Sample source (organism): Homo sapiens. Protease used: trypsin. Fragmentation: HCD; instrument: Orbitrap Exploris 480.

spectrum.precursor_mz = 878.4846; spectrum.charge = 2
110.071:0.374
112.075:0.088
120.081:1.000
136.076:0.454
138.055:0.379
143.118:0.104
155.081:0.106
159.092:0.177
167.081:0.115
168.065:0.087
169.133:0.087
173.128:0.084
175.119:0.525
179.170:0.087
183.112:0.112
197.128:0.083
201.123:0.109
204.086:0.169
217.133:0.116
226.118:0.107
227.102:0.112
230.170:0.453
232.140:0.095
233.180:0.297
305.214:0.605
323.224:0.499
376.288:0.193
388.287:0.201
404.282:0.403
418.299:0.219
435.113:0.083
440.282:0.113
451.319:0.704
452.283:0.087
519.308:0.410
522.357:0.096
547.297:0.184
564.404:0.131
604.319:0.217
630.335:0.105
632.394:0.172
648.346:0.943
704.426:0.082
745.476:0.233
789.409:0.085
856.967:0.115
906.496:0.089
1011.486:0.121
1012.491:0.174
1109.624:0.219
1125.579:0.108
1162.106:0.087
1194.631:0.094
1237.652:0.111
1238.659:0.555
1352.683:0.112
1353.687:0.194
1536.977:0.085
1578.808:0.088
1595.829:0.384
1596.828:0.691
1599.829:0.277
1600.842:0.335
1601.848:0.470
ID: (tmtpro)-VDLITFDTPFAGR
Confidence: 0.99
Modified residues: a TMTpro tag on the N-terminus
Formula: C75[13C]7H127N17[15N]2O23
Calculated monoisotopic mass: 1754.9528 Da
Bonds covered: 8 of 12
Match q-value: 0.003
Organism: Homo sapiens
Neutral mass: 1754.955 Da
Order taken from the database: T5-D7, P9-A11
Peak labels: {"120.08": "immonium F", "175.12": "y1", "232.14": "y2", "305.21": "cleaved tag", "376.29": "a1", "404.28": "b1", "519.31": "b2", "547.30": "y5", "630.34": "y6-H2O", "632.39": "b3", "648.35": "y6", "745.48": "b4", "1011.49": "y9", "1237.65": "y11", "1352.68": "y12"}